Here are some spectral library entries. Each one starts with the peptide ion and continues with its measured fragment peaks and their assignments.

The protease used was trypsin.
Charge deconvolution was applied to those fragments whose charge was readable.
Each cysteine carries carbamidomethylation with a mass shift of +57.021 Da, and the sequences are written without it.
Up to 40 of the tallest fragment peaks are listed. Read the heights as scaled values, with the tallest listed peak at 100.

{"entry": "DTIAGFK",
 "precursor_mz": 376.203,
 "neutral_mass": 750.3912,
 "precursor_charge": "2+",
 "ions": [[120.081,68,"imm. F"],[129.102,87,"y1-H2O+"],[130.065,13],[130.086,18,"y1-NH3+"],[136.076,16],[143.118,30],[144.066,45],[147.113,39,"y1+"],[169.133,15],[170.060,13],[171.113,17],[175.119,29],[189.087,53,"a2+"],[197.128,20],[205.957,10],[217.082,20,"b2+"],[231.972,10],[241.994,17],[265.960,26],[294.182,17,"y2+"],[312.156,12,"b3-H2O+"],[315.975,22],[329.193,27],[332.911,14],[333.002,54],[343.208,14],[345.224,11],[351.203,35,"y3+"],[361.225,10],[422.239,100,"y4+"],[432.257,17],[433.259,21],[456.293,20],[476.262,56],[535.325,64,"y5+"],[555.362,16],[579.325,16],[580.328,66],[651.365,36],[652.413,15]]}
Estimated confidence: 99%